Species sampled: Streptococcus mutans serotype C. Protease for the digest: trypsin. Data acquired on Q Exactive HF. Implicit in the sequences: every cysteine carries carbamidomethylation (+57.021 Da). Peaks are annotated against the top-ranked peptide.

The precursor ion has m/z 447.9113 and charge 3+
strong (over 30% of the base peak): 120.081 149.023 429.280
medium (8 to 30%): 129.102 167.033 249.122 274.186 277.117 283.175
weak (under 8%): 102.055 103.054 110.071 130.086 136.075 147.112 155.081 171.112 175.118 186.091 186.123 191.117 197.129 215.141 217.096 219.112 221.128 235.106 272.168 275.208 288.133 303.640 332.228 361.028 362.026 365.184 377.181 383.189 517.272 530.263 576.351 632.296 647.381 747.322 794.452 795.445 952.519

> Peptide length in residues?
12 amino acid residues.

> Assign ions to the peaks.
147.11: y1 | 275.21: y2 | 332.23: y3 | 429.28: y4 | 215.14: y4^2 | 576.35: y5 | 647.38: y6 | 794.45: y7 | 952.52: y9 | 277.12: b2 | 129.10: y1-18 | 130.09: y1-17 | 530.26: b5-18 | 249.12: a2 | 155.08: int(PG) | 171.11: int(IG) | 186.12: int(GK) | 191.12: int(FA-28) | 219.11: int(FA) | 283.18: int(PGK) | 377.18: int(GTFA) | 102.06: imm. E | 120.08: imm. F

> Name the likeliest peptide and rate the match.
#1 FEIGTFAFPGKK [0.99]